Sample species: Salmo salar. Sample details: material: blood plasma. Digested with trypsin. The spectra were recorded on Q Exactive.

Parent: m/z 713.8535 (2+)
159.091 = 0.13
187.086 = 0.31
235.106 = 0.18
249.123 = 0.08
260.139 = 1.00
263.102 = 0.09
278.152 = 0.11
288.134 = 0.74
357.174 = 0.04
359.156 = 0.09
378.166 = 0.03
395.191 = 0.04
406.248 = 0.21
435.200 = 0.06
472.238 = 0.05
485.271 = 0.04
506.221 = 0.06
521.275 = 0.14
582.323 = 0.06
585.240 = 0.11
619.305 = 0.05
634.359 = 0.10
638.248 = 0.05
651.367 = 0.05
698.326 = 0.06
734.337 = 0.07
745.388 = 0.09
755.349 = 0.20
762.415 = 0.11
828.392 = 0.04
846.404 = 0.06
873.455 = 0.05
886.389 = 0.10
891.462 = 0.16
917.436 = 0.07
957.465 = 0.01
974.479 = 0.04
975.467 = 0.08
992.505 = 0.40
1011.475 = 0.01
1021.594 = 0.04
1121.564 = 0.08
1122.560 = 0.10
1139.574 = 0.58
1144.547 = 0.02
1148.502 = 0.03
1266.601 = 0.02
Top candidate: TWFTEQLDKMK
Assignment confidence: firm
Mods: none
Molecular formula: C65H99N15O19S
Share of listed intensity explained: 71%
Bonds covered: 8 of 10
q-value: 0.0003
Annotated peaks: 159.091 -> imm W; 249.123 -> FT internal; 260.139 -> a2; 278.152 -> y2; 288.134 -> b2; 357.174 -> QLD internal; 359.156 -> TEQ internal; 378.166 -> FTE internal; 406.248 -> y3; 435.200 -> b3; 472.238 -> TEQL internal; 485.271 -> QLDK internal; 506.221 -> FTEQ internal; 521.275 -> y4; 634.359 -> y5; 745.388 -> y6-17; 762.415 -> y6; 873.455 -> y7-18; 891.462 -> y7; 992.505 -> y8; 1121.564 -> y9-18; 1122.560 -> y9-18+i; 1139.574 -> y9